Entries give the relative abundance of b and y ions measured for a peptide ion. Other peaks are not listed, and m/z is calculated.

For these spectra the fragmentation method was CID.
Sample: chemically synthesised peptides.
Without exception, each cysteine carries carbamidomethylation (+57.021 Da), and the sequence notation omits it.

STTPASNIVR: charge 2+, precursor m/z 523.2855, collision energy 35
[175.119,3.0] y1
[189.087,2.8] b2
[274.187,2.8] y2
[290.135,4.5] b3
[294.677,0.1] y5²⁺
[330.195,0.2] y6²⁺
[378.722,53.8] y7²⁺
[387.187,1.2] b4
[387.271,1.2] y3
[429.246,75.8] y8²⁺
[458.225,2.0] b5
[479.769,0.5] y9²⁺
[501.314,4.8] y4
[545.257,0.7] b6
[588.346,5.1] y5
[659.299,4.1] b7
[659.383,4.1] y6
[756.436,100.0] y7
[772.384,1.2] b8
[857.484,14.8] y8
[871.452,4.2] b9

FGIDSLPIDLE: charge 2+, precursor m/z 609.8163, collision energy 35
[205.097,0.1] b2
[261.145,4.5] y2
[318.181,1.1] b3
[376.171,10.2] y3
[433.208,5.2] b4
[489.255,1.9] y4
[520.240,6.7] b5
[586.308,100.0] y5
[633.324,64.1] b6
[699.392,7.6] y6
[730.377,1.9] b7
[786.424,4.6] y7
[843.461,18.8] b8
[901.451,1.1] y8
[958.488,10.3] b9
[1014.535,0.3] y9
[1071.557,14.3] y10
[1071.572,14.3] b10

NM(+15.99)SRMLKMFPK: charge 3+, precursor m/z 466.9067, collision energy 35
[147.113,8.3] y1
[196.121,1.9] y3²⁺
[244.166,28.6] y2
[253.113,5.0] b4²⁺
[261.641,4.5] y4²⁺
[262.086,18.2] b2
[318.633,14.1] b5²⁺
[325.688,8.1] y5²⁺
[349.118,4.2] b3
[375.175,7.9] b6²⁺
[382.230,17.2] y6²⁺
[391.234,21.5] y3
[439.223,39.9] b7²⁺
[447.751,23.9] y7²⁺
[504.743,21.3] b8²⁺
[505.219,21.8] b4
[522.274,61.7] y4
[525.801,7.1] y8²⁺
[569.317,100.0] y9²⁺
[578.277,49.5] b9²⁺
[626.804,21.8] b10²⁺
[636.259,42.9] b5
[642.835,55.1] y10²⁺
[650.369,35.9] y5
[749.343,30.1] b6
[763.453,9.0] y6
[877.438,2.9] b7
[894.494,7.7] y7
[1008.479,1.9] b8
[1137.627,0.1] y9
[1155.547,0.4] b9

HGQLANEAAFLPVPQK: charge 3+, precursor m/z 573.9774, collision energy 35
[195.088,0.2] b2
[236.150,0.2] y4²⁺
[254.137,0.3] b5²⁺
[275.171,0.7] y2
[284.676,5.8] y5²⁺
[311.159,1.0] b6²⁺
[323.146,0.5] b3
[341.218,6.4] y6²⁺
[372.224,92.1] y3
[375.680,8.8] b7²⁺
[411.199,26.1] b8²⁺
[414.753,6.7] y7²⁺
[436.230,1.2] b4
[446.717,31.3] b9²⁺
[450.271,4.1] y8²⁺
[471.293,3.3] y4
[485.790,2.2] y9²⁺
[507.267,4.8] b5
[520.251,61.0] b10²⁺
[550.311,10.0] y10²⁺
[568.345,100.0] y5
[607.332,0.8] y11²⁺
[621.310,2.8] b6
[625.320,12.4] b12²⁺
[642.851,0.5] y12²⁺
[674.854,73.8] b13²⁺
[681.429,23.1] y6
[699.393,0.2] y13²⁺
[723.380,3.1] b14²⁺
[750.353,7.9] b7
[763.422,0.6] y14²⁺
[787.410,25.2] b15²⁺
[821.390,12.4] b8
[828.498,30.3] y7
[892.427,35.6] b9
[899.535,12.0] y8
[970.572,2.2] y9
[1039.496,26.4] b10
[1099.615,0.2] y10
[1152.580,9.2] b11
[1348.701,1.5] b13

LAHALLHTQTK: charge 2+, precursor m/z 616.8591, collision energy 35
[248.160,4.0] y2
[322.187,15.1] b3
[364.208,0.7] y6²⁺
[376.219,5.7] y3
[378.729,0.5] b7²⁺
[393.224,9.2] b4
[429.253,4.4] b8²⁺
[456.269,0.8] y8²⁺
[477.267,18.0] y4
[493.283,7.3] b9²⁺
[506.309,24.0] b5
[524.799,100.0] y9²⁺
[560.317,23.3] y10²⁺
[619.393,1.1] b6
[727.410,31.1] y6
[756.452,10.0] b7
[840.494,28.8] y7
[857.499,8.0] b8
[911.531,32.2] y8
[985.558,7.0] b9
[1048.590,3.3] y9
[1086.605,11.9] b10

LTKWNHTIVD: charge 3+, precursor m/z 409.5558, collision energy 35
[134.045,8.3] y1
[172.121,0.1] b3²⁺
[215.139,2.1] b2
[233.113,5.3] y2
[265.160,0.3] b4²⁺
[322.182,2.7] b5²⁺
[343.234,0.7] b3
[346.197,0.5] y3
[390.711,2.2] b6²⁺
[441.235,1.3] b7²⁺
[447.245,0.3] y4
[497.777,21.5] b8²⁺
[506.764,2.4] y8²⁺
[529.313,1.4] b4
[547.311,100.0] b9²⁺
[557.288,5.7] y9²⁺
[584.304,0.3] y5
[643.356,1.1] b5
[698.347,0.2] y6
[780.415,0.5] b6
[881.463,0.4] b7

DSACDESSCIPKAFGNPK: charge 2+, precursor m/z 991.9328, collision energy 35
[358.208,1.0] y3
[415.230,4.9] y4
[434.134,1.1] b4
[486.287,0.6] y9²⁺
[549.161,2.2] b5
[562.298,8.6] y5
[609.819,0.9] y11²⁺
[633.336,11.0] y6
[653.335,2.2] y12²⁺
[678.204,4.7] b6
[711.287,0.4] b13²⁺
[717.856,14.7] y13²⁺
[761.430,2.9] y7
[765.236,2.8] b7
[775.369,3.6] y14²⁺
[784.821,0.5] b14²⁺
[852.268,2.5] b8
[858.483,100.0] y8
[870.354,1.0] b16²⁺
[918.880,0.6] b17²⁺
[971.567,12.8] y9
[1012.298,2.7] b9
[1125.382,10.9] b10
[1131.598,11.2] y10
[1218.630,13.5] y11
[1305.662,18.8] y12
[1350.530,0.6] b12
[1421.567,5.6] b13
[1434.705,6.1] y13
[1549.732,4.1] y14
[1568.636,5.9] b14
[1625.657,1.3] b15
[1709.762,0.3] y15
[1739.700,9.7] b16
[1780.799,0.1] y16

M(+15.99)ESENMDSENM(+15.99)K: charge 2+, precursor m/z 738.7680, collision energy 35
[277.085,35.8] b2
[294.148,6.9] y2
[364.117,12.9] b3
[408.191,38.3] y3
[492.692,2.0] y8²⁺
[493.160,18.4] b4
[537.234,23.9] y4
[557.213,1.5] y9²⁺
[600.729,9.5] y10²⁺
[607.203,25.6] b5
[624.266,97.9] y5
[738.243,0.4] b6
[853.270,49.0] b7
[870.333,49.0] y7
[940.302,7.2] b8
[984.376,74.6] y8
[1069.345,16.1] b9
[1113.419,39.1] y9
[1183.388,17.6] b10
[1200.451,100.0] y10
[1329.493,4.1] y11
[1330.423,11.2] b11

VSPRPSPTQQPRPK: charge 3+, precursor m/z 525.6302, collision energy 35
[187.108,12.6] b2
[220.634,0.1] b4²⁺
[244.166,3.6] y2
[249.163,4.3] y4²⁺
[269.161,0.4] b5²⁺
[284.160,0.1] b3
[312.677,0.4] b6²⁺
[313.193,0.9] y5²⁺
[361.203,1.7] b7²⁺
[377.222,2.9] y6²⁺
[400.267,2.1] y3
[411.727,5.3] b8²⁺
[427.746,0.4] y7²⁺
[440.262,5.7] b4
[475.756,11.7] b9²⁺
[476.272,14.3] y8²⁺
[497.319,100.0] y4
[519.788,3.2] y9²⁺
[537.314,0.4] b5
[539.786,12.6] b10²⁺
[568.315,3.6] y10²⁺
[588.312,0.6] b11²⁺
[624.346,9.0] b6
[625.378,33.6] y5
[646.365,2.2] y11²⁺
[666.363,8.6] b12²⁺
[714.889,2.3] b13²⁺
[721.399,1.4] b7
[738.408,49.0] y13²⁺
[753.437,14.0] y6
[822.447,11.1] b8
[854.484,2.7] y7
[950.505,7.6] b9
[951.537,3.9] y8
[1078.564,2.2] b10
[1135.622,0.8] y10

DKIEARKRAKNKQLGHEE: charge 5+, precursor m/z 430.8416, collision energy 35
[148.060,18.3] y1
[179.110,0.4] b3²⁺
[207.585,0.1] y3²⁺
[243.632,3.4] b4²⁺
[244.129,3.7] b2
[277.103,8.2] y2
[279.150,0.9] b5²⁺
[280.812,0.9] y7³⁺
[281.168,0.9] b7³⁺
[292.637,6.4] y5²⁺
[318.826,2.3] y8³⁺
[333.202,19.6] b8³⁺
[356.667,33.0] y6²⁺
[357.201,13.0] b6²⁺
[357.213,13.0] b3
[399.579,100.0] b10³⁺
[414.162,46.0] y3
[421.248,96.3] b7²⁺
[437.237,10.6] y11³⁺
[471.183,46.2] y4
[477.736,74.5] y8²⁺
[479.936,5.8] y12³⁺
[486.256,33.4] b4
[499.299,18.7] b8²⁺
[534.817,11.5] b9²⁺
[541.783,5.1] y9²⁺
[555.648,3.4] y14³⁺
[557.293,0.9] b5
[560.672,2.0] b14³⁺
[577.302,9.1] y10²⁺
[579.680,10.0] b15³⁺
[584.267,35.5] y5
[598.865,25.5] b10²⁺
[636.357,1.6] y16³⁺
[655.352,0.9] y11²⁺
[655.886,0.9] b11²⁺
[679.055,3.4] y17³⁺
[712.326,4.7] y6
[713.394,6.3] b6
[719.934,0.8] b12²⁺
[797.450,0.1] y13²⁺
[840.421,1.0] y7
[840.505,1.0] b14²⁺
[841.489,0.4] b7
[937.545,0.1] b16²⁺
[954.032,0.2] y16²⁺
[954.464,0.2] y8
[1068.627,0.1] b9

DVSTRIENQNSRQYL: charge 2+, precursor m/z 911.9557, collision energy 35
[295.165,3.7] y2
[302.135,1.6] b3
[401.209,0.6] b7²⁺
[403.182,1.2] b4
[423.224,2.2] y3
[454.733,1.0] y7²⁺
[458.230,1.1] b8²⁺
[511.754,0.5] y8²⁺
[522.259,1.6] b9²⁺
[559.283,21.9] b5
[576.276,1.8] y9²⁺
[579.281,9.2] b10²⁺
[579.325,9.2] y4
[622.797,2.6] b11²⁺
[632.818,4.8] y10²⁺
[666.357,18.4] y5
[672.367,12.1] b6
[700.847,31.2] b12²⁺
[710.868,6.0] y11²⁺
[761.392,15.2] y12²⁺
[764.877,15.7] b13²⁺
[780.400,23.1] y6
[801.410,73.7] b7
[804.908,14.2] y13²⁺
[915.453,9.2] b8
[1022.501,100.0] y8
[1043.512,19.7] b9
[1151.544,34.5] y9
[1157.555,18.4] b10
[1244.587,12.2] b11
[1264.628,33.7] y10
[1400.688,1.2] b12
[1420.729,0.2] y11
[1521.777,0.3] y12
[1528.746,0.1] b13

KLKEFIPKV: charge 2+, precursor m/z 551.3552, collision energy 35
[242.186,3.8] b2
[246.181,5.7] y2
[250.166,0.3] b4²⁺
[343.234,54.4] y3
[370.281,4.2] b3
[380.242,0.3] b6²⁺
[428.768,9.8] b7²⁺
[430.766,2.5] y7²⁺
[456.318,3.8] y4
[487.308,6.2] y8²⁺
[492.816,56.8] b8²⁺
[499.324,2.9] b4
[603.386,6.0] y5
[646.392,4.2] b5
[732.429,7.0] y6
[759.476,100.0] b6
[856.529,7.3] b7
[860.524,13.6] y7
[973.608,13.5] y8
[984.624,0.6] b8

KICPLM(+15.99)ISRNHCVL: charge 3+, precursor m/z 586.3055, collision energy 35
[201.612,1.0] b3²⁺
[231.170,3.8] y2
[242.186,4.4] b2
[250.138,0.1] b4²⁺
[264.634,0.1] y4²⁺
[380.198,2.9] b6²⁺
[391.201,5.9] y3
[399.706,1.1] y6²⁺
[402.217,2.7] b3
[443.222,1.7] y7²⁺
[499.270,4.5] b4
[528.260,13.6] y4
[558.307,7.7] b9²⁺
[573.281,0.8] y9²⁺
[612.354,5.2] b5
[615.328,6.6] b10²⁺
[642.303,2.7] y5
[678.350,28.1] y11²⁺
[683.858,36.3] b11²⁺
[758.365,68.9] y12²⁺
[759.389,18.7] b6
[763.873,43.2] b12²⁺
[798.404,4.2] y6
[813.407,25.6] b13²⁺
[814.907,100.0] y13²⁺
[872.473,1.0] b7
[885.436,4.9] y7
[959.505,0.2] b8
[998.520,2.0] y8
[1145.555,0.5] y9
[1229.649,0.3] b10
[1258.640,0.1] y10
[1355.692,0.4] y11

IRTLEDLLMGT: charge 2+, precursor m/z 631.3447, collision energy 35
[270.192,2.9] b2
[308.127,15.0] y3
[371.240,1.9] b3
[421.212,11.1] y4
[421.243,11.1] b7²⁺
[477.785,19.3] b8²⁺
[484.324,8.8] b4
[534.296,21.5] y5
[543.305,66.1] b9²⁺
[571.816,100.0] b10²⁺
[613.367,82.7] b5
[649.323,7.4] y6
[728.394,7.5] b6
[778.365,1.7] y7
[841.478,20.0] b7
[891.449,0.4] y8
[954.562,91.9] b8
[992.497,2.3] y9
[1085.602,47.7] b9
[1142.624,9.6] b10
[1148.598,0.2] y10